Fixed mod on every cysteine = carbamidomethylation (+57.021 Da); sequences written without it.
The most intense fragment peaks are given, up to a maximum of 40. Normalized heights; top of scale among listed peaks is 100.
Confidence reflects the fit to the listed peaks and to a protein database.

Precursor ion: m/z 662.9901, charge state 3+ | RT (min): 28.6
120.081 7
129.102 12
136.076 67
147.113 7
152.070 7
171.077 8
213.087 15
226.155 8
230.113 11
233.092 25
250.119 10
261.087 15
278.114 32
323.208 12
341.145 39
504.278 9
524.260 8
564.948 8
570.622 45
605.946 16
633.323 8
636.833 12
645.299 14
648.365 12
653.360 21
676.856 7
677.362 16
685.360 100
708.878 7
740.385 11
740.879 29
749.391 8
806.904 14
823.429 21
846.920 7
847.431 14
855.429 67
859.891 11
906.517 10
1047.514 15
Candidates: {"YNPDQPPKP[+15.9949]GMIEGATQK": "moderate", "YNPDQPPKPGM[+15.9949]IEGATQK": "very weak"}
Protein match: Fibrinogen gamma chain (Fgg, P02680)
Residues: 94-111
Protein's organism: Rattus norvegicus
Neutral mass: 1985.948 Da
Peak identities (best match): 685.360 [y13++]; 136.076 [Y immonium]; 855.429 [y16++]; 570.622 [y16+++]; 341.145 [int. PDQ]; 278.114 [b2]; 740.879 [y14-NH3++]; 261.087 [b2-NH3]; 1047.514 [y10]; 213.087 [int. PD]; 806.904 [y15++]; 323.208 [int. PPK]; 636.833 [y12++]; 129.102 [y1-H2O]; 740.385 [y14-H2O++]; 230.113 [int. TQ]; 250.119 [a2]; 504.278 [y5]; 226.155 [int. PK]; 524.260 [y10++]; 171.077 [int. P[+15.9949]G]; 633.323 [y6]; 749.391 [y14++]; 846.920 [y16-NH3++]; 147.113 [y1]

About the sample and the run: Derived from Rattus norvegicus. Sample details: material: decellularized polycaprolactone fiber reinforced biotube. The protease here was trypsin. The instrument was Orbitrap Fusion, and the fragmentation method was HCD.